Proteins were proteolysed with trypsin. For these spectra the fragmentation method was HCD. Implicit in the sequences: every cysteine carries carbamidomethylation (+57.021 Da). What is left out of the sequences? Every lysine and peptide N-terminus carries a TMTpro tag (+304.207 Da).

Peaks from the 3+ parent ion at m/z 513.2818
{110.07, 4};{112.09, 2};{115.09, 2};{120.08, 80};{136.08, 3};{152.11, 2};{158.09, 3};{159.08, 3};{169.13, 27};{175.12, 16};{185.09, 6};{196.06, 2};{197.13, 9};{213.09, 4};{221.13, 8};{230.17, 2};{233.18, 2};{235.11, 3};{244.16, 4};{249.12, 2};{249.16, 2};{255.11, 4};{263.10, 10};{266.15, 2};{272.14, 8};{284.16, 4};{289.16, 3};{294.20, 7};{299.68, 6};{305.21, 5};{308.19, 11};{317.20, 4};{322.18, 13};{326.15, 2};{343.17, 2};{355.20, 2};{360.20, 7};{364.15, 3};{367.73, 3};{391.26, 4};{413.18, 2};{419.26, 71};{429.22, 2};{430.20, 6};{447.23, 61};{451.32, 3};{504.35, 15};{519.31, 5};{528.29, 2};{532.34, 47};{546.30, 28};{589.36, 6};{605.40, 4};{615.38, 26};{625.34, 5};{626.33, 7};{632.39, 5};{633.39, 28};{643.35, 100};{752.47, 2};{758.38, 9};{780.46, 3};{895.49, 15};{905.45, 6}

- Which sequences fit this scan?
  NLTFDPVSANR
Match confidence: almost certain, 99%
Could also be: none found

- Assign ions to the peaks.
  112.09 immonium R-NH3 | 120.08 immonium F | 158.09 y1-NH3 | 159.08 int(SA) | 169.13 int(PV-CO) | 175.12 y1 | 185.09 int(DP-CO) | 197.13 int(PV) | 213.09 int(DP) | 221.13 int(TF-CO) | 235.11 int(FD-CO) | 249.12 int(TF) | 263.10 int(FD) | 266.15 int(PVS-H2O) | 272.14 y2-NH3 | 284.16 int(PVS) | 289.16 y2 | 305.21 intact tag | 322.18 y6²⁺ | 343.17 y3-NH3 | 355.20 int(PVSA) | 360.20 y3 | 364.15 int(TFD) | 391.26 a1 | 419.26 b1 | 429.22 y4-H2O | 430.20 y4-NH3 | 447.23 y4 | 504.35 a2 | 528.29 y5-H2O | 532.34 b2 | 546.30 y5 | 605.40 a3 | 615.38 b3-H2O | 625.34 y6-H2O | 626.33 y6-NH3 | 633.39 b3 | 643.35 y6 | 752.47 a4 | 758.38 y7 | 780.46 b4 | 895.49 b5 | 905.45 y8